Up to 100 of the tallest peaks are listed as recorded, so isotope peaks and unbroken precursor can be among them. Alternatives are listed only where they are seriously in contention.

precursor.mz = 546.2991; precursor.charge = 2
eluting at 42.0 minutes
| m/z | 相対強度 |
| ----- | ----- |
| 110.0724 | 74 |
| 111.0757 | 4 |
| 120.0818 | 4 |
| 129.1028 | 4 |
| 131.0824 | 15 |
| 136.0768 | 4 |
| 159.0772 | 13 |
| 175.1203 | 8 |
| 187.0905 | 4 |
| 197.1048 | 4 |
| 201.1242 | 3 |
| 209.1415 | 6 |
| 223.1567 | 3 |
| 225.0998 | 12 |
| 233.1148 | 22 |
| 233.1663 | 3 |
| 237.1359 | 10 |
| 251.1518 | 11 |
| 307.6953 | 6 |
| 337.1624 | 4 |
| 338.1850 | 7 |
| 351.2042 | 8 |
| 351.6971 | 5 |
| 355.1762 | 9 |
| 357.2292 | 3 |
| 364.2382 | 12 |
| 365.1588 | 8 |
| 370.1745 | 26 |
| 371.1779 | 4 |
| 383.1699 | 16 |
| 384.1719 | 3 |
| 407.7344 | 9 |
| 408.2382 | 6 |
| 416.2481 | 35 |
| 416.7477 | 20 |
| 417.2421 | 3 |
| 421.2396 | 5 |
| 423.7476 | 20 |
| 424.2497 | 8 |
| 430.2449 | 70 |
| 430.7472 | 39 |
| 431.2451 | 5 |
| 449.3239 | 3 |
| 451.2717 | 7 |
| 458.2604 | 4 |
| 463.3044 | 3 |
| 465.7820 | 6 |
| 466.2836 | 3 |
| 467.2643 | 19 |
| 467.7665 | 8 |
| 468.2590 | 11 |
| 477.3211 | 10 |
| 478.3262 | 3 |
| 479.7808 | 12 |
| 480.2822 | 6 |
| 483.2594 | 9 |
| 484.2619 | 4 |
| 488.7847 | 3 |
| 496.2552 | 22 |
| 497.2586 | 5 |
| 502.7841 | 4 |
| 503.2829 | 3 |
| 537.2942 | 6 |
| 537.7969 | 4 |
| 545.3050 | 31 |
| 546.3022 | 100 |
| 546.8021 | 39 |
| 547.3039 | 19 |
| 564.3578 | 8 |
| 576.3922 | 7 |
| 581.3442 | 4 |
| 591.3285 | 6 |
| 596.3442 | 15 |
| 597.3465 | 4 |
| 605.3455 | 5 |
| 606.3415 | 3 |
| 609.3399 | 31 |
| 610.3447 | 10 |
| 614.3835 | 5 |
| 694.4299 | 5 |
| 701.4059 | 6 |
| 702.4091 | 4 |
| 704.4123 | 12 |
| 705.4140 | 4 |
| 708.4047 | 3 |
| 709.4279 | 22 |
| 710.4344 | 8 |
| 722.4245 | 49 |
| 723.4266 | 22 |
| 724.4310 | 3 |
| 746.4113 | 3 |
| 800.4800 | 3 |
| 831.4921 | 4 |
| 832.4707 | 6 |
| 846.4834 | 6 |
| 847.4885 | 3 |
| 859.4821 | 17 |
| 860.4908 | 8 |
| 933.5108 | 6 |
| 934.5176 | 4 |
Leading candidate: [Carbamyl]-DSHLLLHLT, probability 50%; alternatively something unlisted, probability 50%
Fragment assignments:
* 110.0724 = Imm-H
* 111.0757 = Imm-H isotope
* 537.2942 = parent-H2O^2+
* 537.7969 = parent-H2O^2+ isotope

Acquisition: The origin of the sample is Homo sapiens. MS2 fragmentation method: HCD.